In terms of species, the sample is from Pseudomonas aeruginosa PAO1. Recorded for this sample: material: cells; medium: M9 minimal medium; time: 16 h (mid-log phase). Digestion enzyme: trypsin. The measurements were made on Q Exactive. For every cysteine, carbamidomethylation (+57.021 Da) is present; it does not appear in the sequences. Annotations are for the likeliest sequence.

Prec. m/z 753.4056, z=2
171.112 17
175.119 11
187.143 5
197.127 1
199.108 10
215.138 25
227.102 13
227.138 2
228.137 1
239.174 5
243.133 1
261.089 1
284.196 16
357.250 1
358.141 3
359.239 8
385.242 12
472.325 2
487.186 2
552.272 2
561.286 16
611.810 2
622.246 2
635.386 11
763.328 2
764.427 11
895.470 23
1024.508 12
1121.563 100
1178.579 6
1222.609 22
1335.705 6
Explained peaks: {"y1+ +R": 175.119, "y3+ +AI": 359.239, "y4+ +I": 472.325, "y5+ +Y": 635.386, "y6+ +E": 764.427, "y7+ +M": 895.470, "y8+ +E": 1024.508, "y9+ +P": 1121.563, "y9++": 561.286, "y10+ +T": 1222.609, "y10++": 611.810, "y11+ +I": 1335.705, "b2+ +GI": 171.112, "b3+ +I": 284.196, "b4+ +T": 385.242, "a4+": 357.250, "internal IT-CO": 187.143, "internal IT-H2O": 197.127, "internal TP": 199.108, "internal IT": 215.138, "internal PE": 227.102, "internal EM": 261.089, "internal PEM": 358.141, "internal PEME": 487.186, "internal PEMEYI": 763.328}
ID: GIITPEMEYIAIR
Match confidence: 0.99
Elemental formula: C68H112N16O20S
Monoisotopic mass: 1504.7960 Da
Mass error: +0.5 ppm
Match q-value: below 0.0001
Organism: Pseudomonas aeruginosa
Order not shown by the fragments: G1-I2, A11-I12